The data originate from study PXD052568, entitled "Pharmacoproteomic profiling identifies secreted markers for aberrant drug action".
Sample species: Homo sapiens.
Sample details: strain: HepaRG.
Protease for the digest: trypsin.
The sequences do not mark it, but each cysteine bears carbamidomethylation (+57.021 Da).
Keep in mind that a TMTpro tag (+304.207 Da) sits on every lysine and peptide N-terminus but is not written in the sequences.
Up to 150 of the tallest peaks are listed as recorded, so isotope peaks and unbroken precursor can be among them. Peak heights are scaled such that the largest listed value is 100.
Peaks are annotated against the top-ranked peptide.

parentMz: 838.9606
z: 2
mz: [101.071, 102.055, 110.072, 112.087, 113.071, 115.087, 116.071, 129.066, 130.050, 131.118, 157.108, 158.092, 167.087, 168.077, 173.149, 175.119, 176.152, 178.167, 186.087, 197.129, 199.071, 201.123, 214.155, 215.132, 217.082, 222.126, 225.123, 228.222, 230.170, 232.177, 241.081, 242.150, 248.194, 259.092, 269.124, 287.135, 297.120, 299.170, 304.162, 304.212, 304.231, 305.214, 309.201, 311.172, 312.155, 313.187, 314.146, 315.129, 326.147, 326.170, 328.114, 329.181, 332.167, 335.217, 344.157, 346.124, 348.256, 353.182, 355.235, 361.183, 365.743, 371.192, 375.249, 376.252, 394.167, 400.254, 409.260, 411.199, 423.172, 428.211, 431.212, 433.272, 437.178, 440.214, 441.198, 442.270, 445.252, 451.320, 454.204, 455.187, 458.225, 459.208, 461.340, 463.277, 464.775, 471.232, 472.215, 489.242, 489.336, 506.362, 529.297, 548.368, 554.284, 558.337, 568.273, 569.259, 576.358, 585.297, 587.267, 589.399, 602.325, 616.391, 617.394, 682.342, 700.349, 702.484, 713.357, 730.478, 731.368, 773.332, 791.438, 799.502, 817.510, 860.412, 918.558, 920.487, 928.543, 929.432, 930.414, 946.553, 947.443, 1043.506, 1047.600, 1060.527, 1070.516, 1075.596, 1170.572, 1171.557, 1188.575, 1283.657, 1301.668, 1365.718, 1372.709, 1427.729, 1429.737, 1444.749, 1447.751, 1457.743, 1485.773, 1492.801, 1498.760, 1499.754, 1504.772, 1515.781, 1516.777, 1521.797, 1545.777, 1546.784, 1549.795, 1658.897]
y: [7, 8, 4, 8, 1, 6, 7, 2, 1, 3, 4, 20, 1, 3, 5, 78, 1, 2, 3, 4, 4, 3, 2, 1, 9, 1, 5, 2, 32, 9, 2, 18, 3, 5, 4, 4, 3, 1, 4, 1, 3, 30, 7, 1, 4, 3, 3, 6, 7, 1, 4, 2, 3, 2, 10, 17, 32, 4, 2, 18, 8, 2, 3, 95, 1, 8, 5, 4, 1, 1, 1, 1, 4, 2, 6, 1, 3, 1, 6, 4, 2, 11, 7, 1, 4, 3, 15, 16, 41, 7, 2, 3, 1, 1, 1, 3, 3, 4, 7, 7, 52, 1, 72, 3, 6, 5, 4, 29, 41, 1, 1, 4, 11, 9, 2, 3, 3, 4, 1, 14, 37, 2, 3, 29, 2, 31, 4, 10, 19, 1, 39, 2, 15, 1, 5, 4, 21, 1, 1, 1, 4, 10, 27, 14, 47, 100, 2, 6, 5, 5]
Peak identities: 175.119 y1 +R; 304.162 y2 +E; 361.183 y3 +G; 489.242 y4 +Q; 602.325 y5 +I; 731.368 y6 +E; 860.412 y7 +E; 947.443 y8 +S; 1060.527 y9 +I; 1188.575 y10 +Q; 1301.668 y11 +L; 376.252 b1 +A; 489.336 b2 +L; 617.394 b3 +Q; 730.478 b4 +I; 817.510 b5 +S; 946.553 b6 +E; 1075.596 b7 +E; 157.108 y1-H2O; 158.092 y1-NH3; 287.135 y2-NH3; 344.157 y3-NH3; 471.232 y4-H2O; 472.215 y4-NH3; 585.297 y5-NH3; 713.357 y6-H2O; 929.432 y8-H2O; 930.414 y8-NH3; 1043.506 y9-NH3; 1170.572 y10-H2O; 1171.557 y10-NH3; 1283.657 y11-H2O; 799.502 b5-H2O; 928.543 b6-H2O; 1485.773 b11-NH3; 348.256 a1; 461.340 a2; 589.399 a3; 702.484 a4; 918.558 a6; 1047.600 a7; 186.087 internal QG; 199.071 internal SE-H2O; 201.123 internal IS; 214.155 internal LQ-CO; 217.082 internal SE; 241.081 internal EE-H2O; 242.150 internal LQ; 259.092 internal EE; 297.120 internal QGE-H2O; 299.170 internal IQG; 311.172 internal QIS-H2O; 315.129 internal QGE; 328.114 internal SEE-H2O; 329.181 internal QIS; 346.124 internal SEE; 353.182 internal EIQ-H2O; 355.235 internal LQI; 371.192 internal EIQ; 428.211 internal EIQG; 458.225 internal QISE; 459.208 internal ISEE; 101.071 Imm-Q; 102.055 Imm-E; 112.087 Imm-R-NH3; 305.214 whole tag
Leading candidate: ALQISEEIQGER, almost certain, 99%
Modified residues: only the fixed ones; Elemental formula: C65[13C]7H122N18[15N]2O25; Calculated monoisotopic mass: 1675.9066 Da; Explained intensity: 65%; Backbone bonds with an ion: 11 of 11; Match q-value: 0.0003; Protein's organism: Homo sapiens; Measured neutral mass: 1675.907 Da; Order not fixed by the main ion series: none